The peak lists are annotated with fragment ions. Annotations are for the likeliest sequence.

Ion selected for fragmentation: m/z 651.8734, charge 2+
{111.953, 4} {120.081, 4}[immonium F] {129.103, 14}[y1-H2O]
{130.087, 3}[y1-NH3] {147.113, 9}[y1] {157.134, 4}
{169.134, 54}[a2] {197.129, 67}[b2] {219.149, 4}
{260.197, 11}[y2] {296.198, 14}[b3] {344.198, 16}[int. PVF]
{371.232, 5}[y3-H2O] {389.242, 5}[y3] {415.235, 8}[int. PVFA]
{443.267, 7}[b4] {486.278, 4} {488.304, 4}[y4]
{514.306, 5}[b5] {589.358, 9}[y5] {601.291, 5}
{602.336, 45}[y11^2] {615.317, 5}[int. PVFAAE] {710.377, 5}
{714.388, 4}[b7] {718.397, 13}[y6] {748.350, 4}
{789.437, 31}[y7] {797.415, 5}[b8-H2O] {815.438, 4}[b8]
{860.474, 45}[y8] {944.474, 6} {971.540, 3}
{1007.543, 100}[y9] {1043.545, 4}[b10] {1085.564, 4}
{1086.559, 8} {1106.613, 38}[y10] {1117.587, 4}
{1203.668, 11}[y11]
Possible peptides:
#1 VPVFAAETVEIK [0.99]
Formula: C61H99N13O18
Precursor mass error: +7.0 ppm
Explained intensity: 91%
Protein's organism: Methanococcus maripaludis
Precursor neutral mass: 1301.732 Da

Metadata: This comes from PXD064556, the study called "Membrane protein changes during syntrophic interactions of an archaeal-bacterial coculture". Species in the dataset: Nitratidesulfovibrio vulgaris str. Hildenborough and Methanococcus maripaludis S2. Conditions of this sample: treatment: monoculture; material: whole cells; medium: CCMA medium, anaerobic, 37 °C; time: stationary phase. The digestion used trypsin. Instrument and fragmentation method: Orbitrap Exploris 480, HCD.